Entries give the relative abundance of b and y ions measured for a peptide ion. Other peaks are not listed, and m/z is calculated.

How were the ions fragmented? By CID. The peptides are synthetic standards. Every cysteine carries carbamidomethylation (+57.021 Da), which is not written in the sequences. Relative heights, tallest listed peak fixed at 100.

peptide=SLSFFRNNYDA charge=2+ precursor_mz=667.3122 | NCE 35
201.123, 5 <b2> | 205.082, 8 <y2> | 288.155, 6 <b3> |
368.145, 6 <y3> | 435.224, 3 <b4> | 450.204, 3 <y7++> |
482.188, 5 <y4> | 483.743, 8 <b8++> | 523.738, 5 <y8++> |
565.275, 94 <b9++> | 567.254, 25 <y9++> | 582.292, 11 <b5> |
596.231, 15 <y5> | 622.788, 100 <b10++> | 623.796, 69 <y10++> |
738.393, 18 <b6> | 752.332, 45 <y6> | 852.436, 9 <b7> |
899.401, 26 <y7> | 966.479, 22 <b8> | 1046.469, 15 <y8> |
1129.542, 86 <b9> | 1133.501, 37 <y9>

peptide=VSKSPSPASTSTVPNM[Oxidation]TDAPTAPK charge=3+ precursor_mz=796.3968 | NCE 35
244.166, 3 <y2> | 315.203, 2 <y3> | 402.235, 2 <b4> |
513.303, 9 <y5> | 531.250, 1 <y10++> | 565.788, 3 <b12++> |
579.777, 100 <y11++> | 584.340, 11 <y6> | 586.320, 5 <b6> |
615.322, 10 <b13++> | 629.311, 9 <y12++> | 679.835, 1 <y13++> |
699.367, 4 <y7> | 720.870, 2 <b15++> | 723.351, 2 <y14++> |
754.409, 3 <b8> | 773.875, 3 <y15++> | 800.415, 2 <y8> |
841.441, 4 <b9> | 901.435, 7 <y18++> | 902.425, 6 <b18++> |
937.944, 1 <b19++> | 942.489, 4 <b10> | 944.951, 2 <y19++> |
947.450, 4 <y9> | 993.478, 3 <y20++> | 1029.521, 2 <b11> |
1036.994, 3 <y21++> | 1061.493, 4 <y10> | 1072.512, 4 <b22++> |
1130.569, 6 <b12> | 1158.546, 88 <y11> | 1229.637, 44 <b13> |
1257.614, 2 <y12>

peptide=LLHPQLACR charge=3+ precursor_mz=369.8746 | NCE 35
175.119, 2 <y1> | 203.597, 4 <y3++> | 227.175, 7 <b2> |
260.139, 4 <y4++> | 295.176, 16 <b5++> | 335.150, 26 <y2> |
351.719, 20 <b6++> | 364.234, 80 <b3> | 387.237, 9 <b7++> |
406.187, 43 <y3> | 441.224, 54 <y7++> | 461.287, 1 <b4> |
497.766, 100 <y8++> | 519.271, 28 <y4> | 589.346, 13 <b5> |
647.329, 4 <y5> | 702.430, 5 <b6> | 744.382, 9 <y6>

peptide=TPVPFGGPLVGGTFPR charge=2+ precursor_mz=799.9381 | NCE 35
298.176, 5 <b3> | 542.297, 1 <b5> | 577.309, 2 <y5> |
599.319, 2 <b6> | 602.827, 1 <y12++> | 634.331, 17 <y6> |
651.354, 100 <y13++> | 656.340, 1 <b7> | 700.888, 36 <y14++> |
733.399, 3 <y7> | 749.414, 2 <y15++> | 943.536, 9 <y9> |
965.545, 5 <b10> | 1000.557, 7 <y10> | 1057.579, 12 <y11> |
1204.647, 4 <y12> | 1301.700, 34 <y13> | 1400.769, 2 <y14>